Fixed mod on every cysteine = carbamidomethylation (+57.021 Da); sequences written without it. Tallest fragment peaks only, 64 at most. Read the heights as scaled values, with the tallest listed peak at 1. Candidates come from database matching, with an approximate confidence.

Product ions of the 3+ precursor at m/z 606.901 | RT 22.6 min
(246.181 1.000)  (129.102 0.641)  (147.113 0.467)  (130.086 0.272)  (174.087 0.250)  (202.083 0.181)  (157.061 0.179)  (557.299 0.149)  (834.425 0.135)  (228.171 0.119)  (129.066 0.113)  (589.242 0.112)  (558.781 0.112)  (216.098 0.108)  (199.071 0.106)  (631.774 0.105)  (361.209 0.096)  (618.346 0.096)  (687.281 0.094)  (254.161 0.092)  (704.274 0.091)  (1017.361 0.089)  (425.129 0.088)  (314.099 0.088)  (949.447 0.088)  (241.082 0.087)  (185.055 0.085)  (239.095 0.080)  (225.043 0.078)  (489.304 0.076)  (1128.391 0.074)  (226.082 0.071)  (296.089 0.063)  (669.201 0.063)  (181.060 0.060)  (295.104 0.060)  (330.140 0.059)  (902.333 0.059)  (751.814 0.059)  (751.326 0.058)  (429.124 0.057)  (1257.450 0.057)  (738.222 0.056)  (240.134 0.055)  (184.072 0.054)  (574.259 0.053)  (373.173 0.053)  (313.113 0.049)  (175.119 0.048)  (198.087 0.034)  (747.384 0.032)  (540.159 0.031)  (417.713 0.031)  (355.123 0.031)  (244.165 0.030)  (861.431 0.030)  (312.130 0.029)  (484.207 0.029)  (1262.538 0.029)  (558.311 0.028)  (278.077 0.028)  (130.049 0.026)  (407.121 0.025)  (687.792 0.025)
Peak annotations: y1-18 at 129.102, y1-17 at 130.086, y1 at 147.113, a2 at 174.087, b2-18 at 184.072, b2-17 at 185.055, int SQ-18 at 198.087, b2 at 202.083, int SQ at 216.098, y2-18 at 228.171, y2 at 246.181, b3-18 at 312.130, b3-17 at 313.113, b3 at 330.140, y3 at 361.209, int EKD at 373.173, y7(2+) at 417.713, y4 at 489.304, y10-98(2+) at 574.259, y5 at 618.346, y11-98(2+) at 631.774, y6 at 747.384, y7 at 834.425, y8 at 949.447, y11-98 at 1262.538
What it could be:
- NSQEDS(+79.97)EDSEEKDVK, very high, 99%
Molecular formula: C67H108N19O38P
Intensity explained: 61%
Cleavages seen: 10 of 14
Order not fixed by the main ion series: N1-S2, E4-E7

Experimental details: The origin of the sample is Mus musculus. Experimental condition: extract: phosphopeptides (titanium dioxide enrichment). The sample was digested using trypsin. The data come from Q Exactive.